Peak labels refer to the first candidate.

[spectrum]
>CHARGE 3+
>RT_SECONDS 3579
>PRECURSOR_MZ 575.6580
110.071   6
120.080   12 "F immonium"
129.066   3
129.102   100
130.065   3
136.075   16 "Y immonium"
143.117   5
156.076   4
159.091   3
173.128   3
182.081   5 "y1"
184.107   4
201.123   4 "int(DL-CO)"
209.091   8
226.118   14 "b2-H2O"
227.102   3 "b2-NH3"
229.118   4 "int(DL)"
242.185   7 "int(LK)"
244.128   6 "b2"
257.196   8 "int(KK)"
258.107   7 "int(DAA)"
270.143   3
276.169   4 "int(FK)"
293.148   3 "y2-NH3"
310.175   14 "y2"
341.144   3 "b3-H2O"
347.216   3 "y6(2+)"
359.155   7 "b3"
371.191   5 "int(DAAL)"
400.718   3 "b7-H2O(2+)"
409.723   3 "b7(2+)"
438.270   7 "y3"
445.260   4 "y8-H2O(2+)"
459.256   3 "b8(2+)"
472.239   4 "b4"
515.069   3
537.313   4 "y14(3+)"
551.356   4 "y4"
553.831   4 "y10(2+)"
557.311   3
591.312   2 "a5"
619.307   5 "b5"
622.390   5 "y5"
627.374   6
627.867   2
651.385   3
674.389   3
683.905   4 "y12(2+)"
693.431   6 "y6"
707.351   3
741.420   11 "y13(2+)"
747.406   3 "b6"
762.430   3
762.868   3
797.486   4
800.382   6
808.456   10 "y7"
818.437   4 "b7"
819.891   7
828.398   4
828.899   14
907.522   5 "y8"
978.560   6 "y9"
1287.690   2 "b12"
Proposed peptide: DKDLFKAVDAALKKY
Posterior probability: 99%
Mods: none; Molecular formula: C80H129N19O23; Monoisotopic mass: 1723.9509 Da; Matched intensity: 52%; Bonds covered: 14 of 14; Organism: Homo sapiens; Neutral mass: 1723.952 Da; Order not fixed by the main ion series: none

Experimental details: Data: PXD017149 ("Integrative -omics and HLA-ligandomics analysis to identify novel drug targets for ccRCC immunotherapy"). The sample analysed here came from Homo sapiens. The peptides went into the measurement without being digested by a protease. The mass spectrometer used was LTQ Orbitrap, with HCD as the fragmentation method.